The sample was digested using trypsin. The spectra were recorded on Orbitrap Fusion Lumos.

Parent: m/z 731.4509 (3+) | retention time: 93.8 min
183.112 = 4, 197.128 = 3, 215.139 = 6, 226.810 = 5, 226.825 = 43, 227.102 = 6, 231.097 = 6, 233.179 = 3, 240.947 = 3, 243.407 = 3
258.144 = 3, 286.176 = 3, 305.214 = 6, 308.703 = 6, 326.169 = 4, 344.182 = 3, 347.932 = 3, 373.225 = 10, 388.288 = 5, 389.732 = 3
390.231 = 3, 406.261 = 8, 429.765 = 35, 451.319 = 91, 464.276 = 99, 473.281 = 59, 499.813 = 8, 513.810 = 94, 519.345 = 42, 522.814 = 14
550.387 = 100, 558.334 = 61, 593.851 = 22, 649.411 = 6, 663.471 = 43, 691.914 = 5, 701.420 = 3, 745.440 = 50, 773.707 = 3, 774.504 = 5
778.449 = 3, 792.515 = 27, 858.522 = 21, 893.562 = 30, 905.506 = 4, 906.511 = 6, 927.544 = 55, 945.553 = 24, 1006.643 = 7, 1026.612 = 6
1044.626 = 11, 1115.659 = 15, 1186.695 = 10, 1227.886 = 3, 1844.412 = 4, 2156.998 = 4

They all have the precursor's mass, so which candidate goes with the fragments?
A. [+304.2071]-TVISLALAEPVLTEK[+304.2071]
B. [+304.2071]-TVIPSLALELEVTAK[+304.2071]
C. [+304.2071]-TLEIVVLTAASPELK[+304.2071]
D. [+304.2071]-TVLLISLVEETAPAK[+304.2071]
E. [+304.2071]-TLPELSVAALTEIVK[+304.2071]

It's E: [+304.2071]-TLPELSVAALTEIVK[+304.2071]. Matching the b and y ions to the spectrum gives 3 for A, 2 for B, 3 for C, 2 for D and 14 for E.

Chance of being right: 99%
Interpreted peaks: internal LT-H2O = 197.13, internal LT = 215.14, internal PE = 227.10, internal TE = 231.10, internal SVA = 258.14, internal ALT = 286.18, tag ion = 305.21, internal LTE-H2O = 326.17, internal LTE = 344.18, b1+ = 406.26, y1+ = 451.32, b2+ = 519.35, y2+ = 550.39, y3+ = 663.47, b4+ = 745.44, y4-H2O+ = 774.50, y4+ = 792.52, b5+ = 858.52, y5+ = 893.56, b6-H2O+ = 927.54, b6+ = 945.55, y6+ = 1006.64, b7-H2O+ = 1026.61, b7+ = 1044.63, b8+ = 1115.66, b9+ = 1186.70